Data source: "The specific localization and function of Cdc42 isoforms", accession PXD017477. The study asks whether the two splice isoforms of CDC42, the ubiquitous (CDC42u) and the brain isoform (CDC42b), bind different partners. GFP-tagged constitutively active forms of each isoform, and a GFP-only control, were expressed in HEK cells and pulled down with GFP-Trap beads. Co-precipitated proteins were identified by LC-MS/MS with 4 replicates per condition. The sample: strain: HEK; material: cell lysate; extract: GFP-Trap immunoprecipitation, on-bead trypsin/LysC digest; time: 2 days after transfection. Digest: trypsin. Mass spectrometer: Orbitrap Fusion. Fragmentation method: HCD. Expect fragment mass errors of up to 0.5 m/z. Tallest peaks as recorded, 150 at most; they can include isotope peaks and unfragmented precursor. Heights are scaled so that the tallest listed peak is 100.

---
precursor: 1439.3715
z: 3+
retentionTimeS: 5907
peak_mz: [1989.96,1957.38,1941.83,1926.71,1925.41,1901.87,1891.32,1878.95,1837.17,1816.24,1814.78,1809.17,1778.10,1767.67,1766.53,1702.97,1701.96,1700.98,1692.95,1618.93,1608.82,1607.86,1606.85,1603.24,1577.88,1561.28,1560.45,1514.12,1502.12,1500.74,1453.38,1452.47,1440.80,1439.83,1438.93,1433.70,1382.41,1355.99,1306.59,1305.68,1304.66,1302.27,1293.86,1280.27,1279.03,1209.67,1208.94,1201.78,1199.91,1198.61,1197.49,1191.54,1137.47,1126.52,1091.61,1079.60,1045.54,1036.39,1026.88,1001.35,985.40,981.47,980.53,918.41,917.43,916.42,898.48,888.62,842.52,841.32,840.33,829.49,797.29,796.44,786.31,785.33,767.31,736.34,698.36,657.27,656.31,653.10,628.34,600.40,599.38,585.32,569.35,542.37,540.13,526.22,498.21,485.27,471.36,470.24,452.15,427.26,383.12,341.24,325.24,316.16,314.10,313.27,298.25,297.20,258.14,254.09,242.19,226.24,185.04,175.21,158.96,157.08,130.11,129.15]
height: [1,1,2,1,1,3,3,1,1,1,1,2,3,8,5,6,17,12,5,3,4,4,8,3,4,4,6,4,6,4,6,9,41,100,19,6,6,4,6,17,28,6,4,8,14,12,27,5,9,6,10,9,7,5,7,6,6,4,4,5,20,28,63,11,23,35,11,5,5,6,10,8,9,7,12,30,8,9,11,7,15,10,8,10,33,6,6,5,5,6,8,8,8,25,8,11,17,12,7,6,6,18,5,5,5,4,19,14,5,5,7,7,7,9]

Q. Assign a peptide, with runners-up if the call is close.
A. SPGVEWEMPLATDSPTSDPTEVVNGISSQPQVPFHPNLQK
ID confidence: 0.99

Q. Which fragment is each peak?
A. y5 599.38; y6 736.34; y8 980.53; y9 1079.60; y11 1304.66; y11^2+ 653.10; y14 1606.85; y18 1989.96; y22^2+ 1208.94; y27^2+ 1452.47; y29^2+ 1560.45; y32^2+ 1700.98; y33^2+ 1766.53; b2 185.04; b3 242.19; b4 341.24; b5 470.24; b6 656.31; b7 785.33; b8 916.42; b10 1126.52; b11 1197.49; b26^2+ 1355.99; y1-H2O 129.15; y2-NH3 258.14; y4-NH3 485.27; y15-H2O 1701.96; b5-H2O 452.15; b7-H2O 767.31; b8-H2O 898.48; a2 157.08; a6 628.34; imm. W 158.96; b5 M+1 471.36; y5 M+1 600.40; b6 M+1 657.27; b7 M+1 786.31; b8 M+1 917.43; y8 M+1 981.47; b11 M+1 1198.61; y11 M+1 1305.68; y14 M+1 1607.86